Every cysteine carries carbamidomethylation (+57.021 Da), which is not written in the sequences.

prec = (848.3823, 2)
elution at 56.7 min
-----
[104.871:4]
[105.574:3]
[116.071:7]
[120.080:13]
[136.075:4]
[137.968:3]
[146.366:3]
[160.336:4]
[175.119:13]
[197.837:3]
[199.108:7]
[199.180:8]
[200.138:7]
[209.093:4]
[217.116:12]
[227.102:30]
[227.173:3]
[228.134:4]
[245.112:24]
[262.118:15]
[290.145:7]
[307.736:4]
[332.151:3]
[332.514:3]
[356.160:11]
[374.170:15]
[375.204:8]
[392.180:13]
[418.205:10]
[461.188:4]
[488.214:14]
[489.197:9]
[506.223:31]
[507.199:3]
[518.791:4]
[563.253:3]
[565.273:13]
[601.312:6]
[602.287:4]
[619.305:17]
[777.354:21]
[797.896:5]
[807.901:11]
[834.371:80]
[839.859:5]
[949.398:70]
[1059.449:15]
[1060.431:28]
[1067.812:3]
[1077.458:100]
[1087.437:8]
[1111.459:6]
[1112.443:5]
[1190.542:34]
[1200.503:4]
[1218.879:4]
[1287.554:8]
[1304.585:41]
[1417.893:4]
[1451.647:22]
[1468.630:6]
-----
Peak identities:
y(1)+	175.119
y(2)+	290.145
y(3)+	418.205
y(4)+	565.273
y(6)+	777.354
y(7)+	834.371
y(8)+	949.398
y(9)+	1077.458
y(10)+	1190.542
y(11)+	1304.585
y(12)+	1451.647
b(2)+	245.112
b(3)+	392.180
b(4)+	506.223
b(5)+	619.305
y(9)-H2O+	1059.449
y(9)-NH3+	1060.431
y(11)-NH3+	1287.554
b(2)-H2O+	227.102
b(3)-H2O+	374.170
b(4)-H2O+	488.214
b(4)-NH3+	489.197
b(5)-NH3+	602.287
a(1)+	116.071
a(2)+	217.116
int NI-CO	200.138
int NI	228.134
int FN	262.118
int FNI	375.204
immonium F	120.080
What it could be:
1. (+42.01)-TTFNIQDGPDFQDR (0.99)
Mods: acetylation on the N-terminus; Chemical formula: C73H106N20O27; Mass error: -2.1 ppm; Observed mass: 1694.750 Da; Residues whose order the peaks leave open: T1-T2, P9-D10

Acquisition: Organism: Homo sapiens. Protein extracts digested with trypsin, each sample separated into about 24 fractions, analysed by nanoLC-MS/MS on LTQ Orbitrap Velos or LTQ Orbitrap Elite. The peptide ions were fragmented by HCD.